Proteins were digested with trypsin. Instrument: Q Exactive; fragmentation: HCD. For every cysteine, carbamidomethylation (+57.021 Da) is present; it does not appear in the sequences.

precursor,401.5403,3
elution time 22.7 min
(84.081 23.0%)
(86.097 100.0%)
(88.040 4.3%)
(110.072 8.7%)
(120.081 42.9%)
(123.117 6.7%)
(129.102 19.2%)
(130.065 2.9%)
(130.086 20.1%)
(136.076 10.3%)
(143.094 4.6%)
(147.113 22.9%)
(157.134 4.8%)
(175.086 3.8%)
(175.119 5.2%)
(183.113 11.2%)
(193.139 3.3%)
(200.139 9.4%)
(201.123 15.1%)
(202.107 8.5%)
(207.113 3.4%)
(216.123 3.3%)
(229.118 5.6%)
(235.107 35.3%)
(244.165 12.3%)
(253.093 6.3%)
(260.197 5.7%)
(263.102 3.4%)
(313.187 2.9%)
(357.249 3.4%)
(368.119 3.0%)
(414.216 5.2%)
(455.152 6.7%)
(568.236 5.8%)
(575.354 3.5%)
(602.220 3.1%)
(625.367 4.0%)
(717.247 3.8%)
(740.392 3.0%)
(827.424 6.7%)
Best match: LDFSDHDLLK
Probability correct: 0.99
Calculated monoisotopic mass: 1201.5979 Da; Precursor error: +1.0 ppm; Explained intensity: 77%; Bond coverage: 6 of 9; Neutral mass: 1201.599 Da
Fragment matches: {"86.10": "imm L/I", "120.08": "imm F", "235.11": "internal-FS", "84.08": "imm K-NH3", "147.11": "y(1)", "130.09": "y(1)-NH3", "129.10": "y(1)-H2O", "201.12": "a(2)", "110.07": "imm H", "827.42": "y(7)", "455.15": "internal-SDHD", "253.09": "internal-DH", "260.20": "y(2)", "229.12": "b(2)", "414.22": "y(7)++", "88.04": "imm D", "625.37": "y(5)", "263.10": "internal-DF", "207.11": "internal-FS-CO", "740.39": "y(6)", "368.12": "internal-DHD", "313.19": "y(5)++"}